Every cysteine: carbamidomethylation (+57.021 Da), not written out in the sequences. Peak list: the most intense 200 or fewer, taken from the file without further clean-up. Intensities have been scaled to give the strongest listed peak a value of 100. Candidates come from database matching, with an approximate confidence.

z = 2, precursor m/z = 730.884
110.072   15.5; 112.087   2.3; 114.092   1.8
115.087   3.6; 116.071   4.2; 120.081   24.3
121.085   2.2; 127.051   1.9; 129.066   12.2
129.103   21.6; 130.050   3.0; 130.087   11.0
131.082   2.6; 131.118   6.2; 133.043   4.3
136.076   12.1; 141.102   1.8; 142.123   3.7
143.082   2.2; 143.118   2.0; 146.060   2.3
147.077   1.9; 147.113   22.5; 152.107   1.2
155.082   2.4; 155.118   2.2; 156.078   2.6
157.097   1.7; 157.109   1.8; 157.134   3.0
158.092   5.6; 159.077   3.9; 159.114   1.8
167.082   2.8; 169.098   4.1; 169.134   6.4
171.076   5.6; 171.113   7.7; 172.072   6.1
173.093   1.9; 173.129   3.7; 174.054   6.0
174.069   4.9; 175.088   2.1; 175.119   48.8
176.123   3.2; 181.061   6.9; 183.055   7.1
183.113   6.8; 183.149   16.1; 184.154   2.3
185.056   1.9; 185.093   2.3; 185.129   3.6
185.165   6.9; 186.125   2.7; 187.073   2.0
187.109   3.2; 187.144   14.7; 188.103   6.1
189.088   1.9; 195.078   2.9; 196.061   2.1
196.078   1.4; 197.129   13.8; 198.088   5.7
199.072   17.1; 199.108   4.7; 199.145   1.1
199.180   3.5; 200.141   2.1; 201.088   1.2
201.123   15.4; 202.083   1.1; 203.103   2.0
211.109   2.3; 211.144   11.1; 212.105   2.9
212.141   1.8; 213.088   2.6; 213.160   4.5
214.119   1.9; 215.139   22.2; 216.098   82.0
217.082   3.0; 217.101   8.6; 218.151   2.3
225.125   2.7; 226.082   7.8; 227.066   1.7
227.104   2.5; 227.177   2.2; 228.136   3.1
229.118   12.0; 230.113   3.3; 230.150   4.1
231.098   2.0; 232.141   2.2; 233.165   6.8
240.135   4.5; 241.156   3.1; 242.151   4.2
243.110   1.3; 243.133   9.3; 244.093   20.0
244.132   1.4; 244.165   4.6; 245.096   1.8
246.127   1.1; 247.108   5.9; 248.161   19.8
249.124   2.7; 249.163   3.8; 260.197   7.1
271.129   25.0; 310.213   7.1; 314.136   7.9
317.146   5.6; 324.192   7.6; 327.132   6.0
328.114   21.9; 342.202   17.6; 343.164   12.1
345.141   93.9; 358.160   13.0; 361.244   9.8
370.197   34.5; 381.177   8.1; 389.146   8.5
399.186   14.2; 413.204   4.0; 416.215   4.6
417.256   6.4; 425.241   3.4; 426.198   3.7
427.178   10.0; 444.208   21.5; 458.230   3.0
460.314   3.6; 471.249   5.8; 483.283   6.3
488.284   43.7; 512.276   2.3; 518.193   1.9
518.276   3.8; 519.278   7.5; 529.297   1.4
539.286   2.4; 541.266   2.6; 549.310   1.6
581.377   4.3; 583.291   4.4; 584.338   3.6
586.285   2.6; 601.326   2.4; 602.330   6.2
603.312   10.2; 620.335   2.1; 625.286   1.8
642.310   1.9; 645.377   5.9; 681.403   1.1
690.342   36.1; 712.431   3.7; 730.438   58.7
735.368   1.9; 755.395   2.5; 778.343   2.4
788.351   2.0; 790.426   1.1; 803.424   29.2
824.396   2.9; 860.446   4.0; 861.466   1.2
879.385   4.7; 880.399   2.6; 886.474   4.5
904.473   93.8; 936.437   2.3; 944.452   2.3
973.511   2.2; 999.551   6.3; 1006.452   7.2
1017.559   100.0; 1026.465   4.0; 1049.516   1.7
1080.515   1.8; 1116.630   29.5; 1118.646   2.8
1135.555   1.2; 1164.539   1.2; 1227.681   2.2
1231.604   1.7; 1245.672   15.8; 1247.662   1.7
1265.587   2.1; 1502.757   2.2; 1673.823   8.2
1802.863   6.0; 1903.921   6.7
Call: TNEVITLSDAIER - 0.99
Modified residues: none
Monoisotopic mass: 1459.7518 Da
Backbone bonds with an ion: 9 of 12
Protein: Uncharacterized protein LOC118277469 isoform X1 (LOC118277469, A0A9R0EX24)
Residues: 4241-4253
Measured neutral mass: 1459.753 Da
Order not shown by the fragments: T1-N2, A10-E12
Fragment matches:
  175.12 y1
  488.28 y4
  603.31 y5
  690.34 y6
  803.42 y7
  904.47 y8
  1017.56 y9
  1116.63 y10
  1245.67 y11
  216.10 b2
  345.14 b3
  444.21 b4
  157.11 y1-H2O
  158.09 y1-NH3
  586.29 y5-NH3
  886.47 y8-H2O
  999.55 y9-H2O
  198.09 b2-H2O
  199.07 b2-NH3
  327.13 b3-H2O
  328.11 b3-NH3
  426.20 b4-H2O
  427.18 b4-NH3
  539.29 b5-H2O
  188.10 a2
  317.15 a3
  416.22 a4
  157.13 int. AI-CO
  159.08 int. DA-CO
  173.13 int. LS-CO
  183.11 int. LS-H2O
  185.13 int. AI
  185.17 int. VI-CO
  187.07 int. DA
  187.14 int. IT-CO
  197.13 int. IT-H2O
  201.12 int. LS
  211.11 int. EV-H2O
  213.16 int. VI
  215.14 int. IT
  225.13 int. IE-H2O
  226.08 int. NE-H2O
  229.12 int. EV
  243.13 int. IE
  244.09 int. NE
  324.19 int. EVI-H2O
  342.20 int. EVI
  343.16 int. NEV
  112.09 immonium R-NH3
  176.12 y1 M+1
  217.10 b2 M+1
  245.10 int. NE M+1

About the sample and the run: Organisms in this study: Spodoptera frugiperda and Trichoplusia ni. Recorded for this sample: strain: Sf21; material: cells; extract: tryptic peptides, high pH reversed-phase prefractionated; method: MaxQuant Andromeda peak list, HCD FTMS. The sample was digested using trypsin. Fragment peaks have been charge-reduced to 1+ wherever their charge could be determined.